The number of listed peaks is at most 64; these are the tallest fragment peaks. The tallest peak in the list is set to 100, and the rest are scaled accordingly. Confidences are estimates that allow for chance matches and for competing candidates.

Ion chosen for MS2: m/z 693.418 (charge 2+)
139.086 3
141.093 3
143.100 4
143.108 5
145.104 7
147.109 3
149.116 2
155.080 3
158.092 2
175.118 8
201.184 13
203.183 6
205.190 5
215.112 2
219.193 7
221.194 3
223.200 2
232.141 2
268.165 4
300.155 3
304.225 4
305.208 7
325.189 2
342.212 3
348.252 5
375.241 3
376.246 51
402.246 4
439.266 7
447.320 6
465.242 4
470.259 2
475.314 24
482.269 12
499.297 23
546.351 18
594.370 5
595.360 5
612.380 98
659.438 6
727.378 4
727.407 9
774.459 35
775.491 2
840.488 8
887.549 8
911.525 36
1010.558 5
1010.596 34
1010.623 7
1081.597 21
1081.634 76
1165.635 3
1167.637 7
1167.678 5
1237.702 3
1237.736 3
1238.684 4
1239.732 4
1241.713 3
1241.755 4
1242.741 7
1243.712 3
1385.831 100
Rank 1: (+304.21)-AVAIDLPGLGR - confident, 99%
Modifications: an iTRAQ 8-plex tag on the N-terminus; Molecular formula: C55[13C]7H108N17[15N]O17; Cleavages seen: 9 of 10; Species: Felis catus
Fragment matches: int PG 155.080, y1-NH3+ 158.092, y1+ 175.118, y2-NH3+ 215.112, y2+ 232.141, int LPG 268.165, int AID 300.155, a1+ 348.252, b1+ 376.246, y4+ 402.246, a2+ 447.320, b2+ 475.314, y5-NH3+ 482.269, y5+ 499.297, b3+ 546.351, y6-NH3+ 595.360, y6+ 612.380, b4+ 659.438, y7+ 727.407, b5+ 774.459, y8+ 840.488, b6+ 887.549, y9+ 911.525, y10+ 1010.596, p+ 1385.831

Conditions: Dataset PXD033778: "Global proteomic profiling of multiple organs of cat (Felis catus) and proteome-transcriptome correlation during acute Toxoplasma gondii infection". Sample species: Felis catus. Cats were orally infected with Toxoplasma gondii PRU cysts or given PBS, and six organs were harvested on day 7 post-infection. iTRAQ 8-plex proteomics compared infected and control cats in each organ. Sample conditions: time: 7 days post-infection. Cleavage enzyme: trypsin. Analysis was carried out on TripleTOF 5600.